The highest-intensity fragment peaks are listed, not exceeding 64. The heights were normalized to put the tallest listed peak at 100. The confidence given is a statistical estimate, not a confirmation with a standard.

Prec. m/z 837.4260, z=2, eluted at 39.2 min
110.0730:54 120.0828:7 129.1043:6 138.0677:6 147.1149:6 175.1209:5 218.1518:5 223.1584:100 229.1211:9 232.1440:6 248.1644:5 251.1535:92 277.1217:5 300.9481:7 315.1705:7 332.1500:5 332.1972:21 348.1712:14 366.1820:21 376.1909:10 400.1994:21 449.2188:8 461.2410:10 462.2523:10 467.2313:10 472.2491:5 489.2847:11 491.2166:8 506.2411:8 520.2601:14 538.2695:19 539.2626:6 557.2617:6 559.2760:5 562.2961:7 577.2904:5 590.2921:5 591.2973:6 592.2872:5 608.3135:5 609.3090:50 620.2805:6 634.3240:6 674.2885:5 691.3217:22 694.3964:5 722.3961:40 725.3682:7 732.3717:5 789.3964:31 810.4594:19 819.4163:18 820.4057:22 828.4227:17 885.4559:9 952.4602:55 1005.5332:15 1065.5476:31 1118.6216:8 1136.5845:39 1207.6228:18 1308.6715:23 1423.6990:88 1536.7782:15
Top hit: HIDTAAIYGNEASVGR - 99%
Cleavages seen: 12 of 15 | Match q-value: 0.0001
Marked peaks: 223.1584 is a2 | 251.1535 is b2 | 1423.6990 is y14 | 952.4602 is y9 | 110.0730 is imm. H | 609.3090 is b6 | 722.3961 is b7 | 1136.5845 is y11 | 1065.5476 is y10 | 789.3964 is y8 | 1308.6715 is y13 | 366.1820 is b3 | 538.2695 is b5 | 1207.6228 is y12 | 828.4227 is p-H2O^2 | 1536.7782 is y15 | 348.1712 is b3-H2O | 520.2601 is b5-H2O | 489.2847 is y5 | 467.2313 is b4 | 229.1211 is internal-ID | 885.4559 is b8 | 449.2188 is b4-H2O | 315.1705 is internal-ASVG | 232.1440 is y2 | 591.2973 is b6-H2O | 732.3717 is y7 | 175.1209 is y1 | 694.3964 is a7

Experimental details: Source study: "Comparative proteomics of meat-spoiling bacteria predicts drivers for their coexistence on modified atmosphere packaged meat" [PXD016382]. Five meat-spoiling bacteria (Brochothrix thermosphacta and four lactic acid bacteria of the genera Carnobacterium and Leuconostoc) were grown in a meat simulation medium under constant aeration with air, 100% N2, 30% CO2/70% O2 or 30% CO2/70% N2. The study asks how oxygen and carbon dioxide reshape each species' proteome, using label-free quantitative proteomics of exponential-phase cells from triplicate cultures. Digested with trypsin. Recorded with HCD fragmentation (instrument: Q Exactive HF-X).